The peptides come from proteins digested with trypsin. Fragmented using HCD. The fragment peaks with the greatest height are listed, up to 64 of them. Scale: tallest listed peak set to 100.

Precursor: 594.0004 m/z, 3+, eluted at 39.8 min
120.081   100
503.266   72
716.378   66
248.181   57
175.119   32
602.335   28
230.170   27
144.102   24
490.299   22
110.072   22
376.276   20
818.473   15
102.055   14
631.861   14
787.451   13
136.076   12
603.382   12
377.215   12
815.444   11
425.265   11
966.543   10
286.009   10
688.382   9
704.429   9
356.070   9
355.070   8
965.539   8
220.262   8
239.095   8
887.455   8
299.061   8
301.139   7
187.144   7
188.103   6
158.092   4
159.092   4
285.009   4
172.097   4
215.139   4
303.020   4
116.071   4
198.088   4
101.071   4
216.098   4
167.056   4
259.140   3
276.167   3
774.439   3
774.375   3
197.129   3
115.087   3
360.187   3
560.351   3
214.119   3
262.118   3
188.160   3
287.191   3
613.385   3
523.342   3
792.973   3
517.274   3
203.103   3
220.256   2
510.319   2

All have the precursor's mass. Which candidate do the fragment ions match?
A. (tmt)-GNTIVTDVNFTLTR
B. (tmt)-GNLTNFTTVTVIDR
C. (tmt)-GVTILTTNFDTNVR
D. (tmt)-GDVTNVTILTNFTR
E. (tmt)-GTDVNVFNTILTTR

Choose E, (tmt)-GTDVNVFNTILTTR. Matched b and y fragment ions: 4 for A, 2 for B, 2 for C, 7 for D and 13 for E.

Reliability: very strong
Matched peaks: Imm-F 120.081; y1-NH3 158.092; y1 175.119; internal TI-CO 187.144; internal NT-CO 188.103; internal TI-H2O 197.129; internal NT-H2O 198.088; internal TT 203.103; internal VN 214.119; internal TI 215.139; internal NT 216.098; cleaved tag 230.170; y2-NH3 259.140; internal FN 262.118; y2 276.167; b1 287.191; y3-NH3 360.187; y3 377.215; y4 490.299; b3 503.266; b4 602.335; y5 603.382; a5 688.382; y6 704.429; b5 716.378; a6 787.451; b6 815.444; y7 818.473; y8 965.539